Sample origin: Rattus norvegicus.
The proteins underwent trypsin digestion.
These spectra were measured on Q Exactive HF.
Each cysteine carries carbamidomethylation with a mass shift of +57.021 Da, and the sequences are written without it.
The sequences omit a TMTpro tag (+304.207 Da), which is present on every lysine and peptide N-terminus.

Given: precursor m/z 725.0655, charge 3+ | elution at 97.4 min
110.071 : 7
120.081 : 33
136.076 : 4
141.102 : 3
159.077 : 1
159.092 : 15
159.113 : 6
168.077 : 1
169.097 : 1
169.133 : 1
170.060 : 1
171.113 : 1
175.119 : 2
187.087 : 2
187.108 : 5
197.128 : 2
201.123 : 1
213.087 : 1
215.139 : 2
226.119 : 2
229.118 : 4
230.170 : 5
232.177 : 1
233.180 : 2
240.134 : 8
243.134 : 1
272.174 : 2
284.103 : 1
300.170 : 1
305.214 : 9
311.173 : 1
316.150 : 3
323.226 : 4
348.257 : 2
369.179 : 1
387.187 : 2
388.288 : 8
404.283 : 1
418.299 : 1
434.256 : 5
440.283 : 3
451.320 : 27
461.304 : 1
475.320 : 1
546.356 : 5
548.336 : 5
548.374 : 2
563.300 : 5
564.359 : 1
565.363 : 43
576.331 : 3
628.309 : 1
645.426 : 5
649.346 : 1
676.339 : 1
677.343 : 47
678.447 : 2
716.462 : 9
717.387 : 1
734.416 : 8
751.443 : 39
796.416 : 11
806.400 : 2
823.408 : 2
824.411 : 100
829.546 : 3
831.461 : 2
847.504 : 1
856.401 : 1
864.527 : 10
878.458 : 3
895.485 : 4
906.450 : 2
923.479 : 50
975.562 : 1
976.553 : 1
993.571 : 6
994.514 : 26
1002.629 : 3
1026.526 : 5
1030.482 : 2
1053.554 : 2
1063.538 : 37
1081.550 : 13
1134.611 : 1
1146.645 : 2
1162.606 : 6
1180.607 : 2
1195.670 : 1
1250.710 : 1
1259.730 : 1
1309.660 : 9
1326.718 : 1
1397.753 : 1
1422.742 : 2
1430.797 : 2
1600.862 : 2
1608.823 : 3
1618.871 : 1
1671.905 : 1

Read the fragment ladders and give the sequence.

Precursor m/z 725.0655 at 3+ works out to 2172.175 Da neutral mass.

For the y series, read from the C-terminus and start from water plus a proton (19.018):
y1 451.320: +432.302 = K(+304.21)
y2 565.363: +114.043 = N
y3 751.443: +186.080 = W
y4 864.527: +113.084 = L/I
y5 993.571: +129.044 = E
y 1250.710: +257.139 = a gap that fits R + T (order open)
Taking the last y ion from MH+ leaves 922.47 = an unread stretch

b ions, from the N-terminus, starting at a proton (1.007):
b1 434.256: +433.249 = E with the terminal +304.21
b2 563.300: +129.044 = E
b3 677.343: +114.043 = N
b4 824.411: +147.068 = F
b5 923.479: +99.068 = V
b6 994.514: +71.035 = A
b7 1081.550: +87.036 = S
b8 1180.607: +99.057 = V
b9 1309.660: +129.053 = E
b10 1422.742: +113.082 = L/I
b11 1608.823: +186.081 = W
(MH+ - H2O) less the final b ion: 546.35 = a gap that fits K(+304.21) + N (order open)

For the matched peptide, EENFVASVELWNK, the calculated mass is 2172.171 Da. These steps cannot tell L from I.

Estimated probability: 99%
Ion assignments:
F immonium	120.081
int. AS	159.077
W immonium	159.092
int. SV-CO	159.113
int. SV-H2O	169.097
int. VA	171.113
int. SV	187.108
int. VE-CO	201.123
int. EL-CO	215.139
int. VE	229.118
int. EL	243.134
int. LW-CO	272.174
int. LW	300.170
cleaved tag	305.214
int. SVE	316.150
int. ASVE	387.187
b1	434.256
y1	451.320
y2-NH3	548.336
b2	563.300
y2	565.363
a3	649.346
b3	677.343
y3-NH3	734.416
y3	751.443
a4	796.416
b4-H2O	806.400
b4	824.411
y4-NH3	847.504
y4	864.527
a5	895.485
b5-NH3	906.450
b5	923.479
y5-H2O	975.562
y5	993.571
b6	994.514
a7	1053.554
b7-H2O	1063.538
b7	1081.550
b8-H2O	1162.606
b8	1180.607
y8	1250.710
b9	1309.660
b10	1422.742
b11	1608.823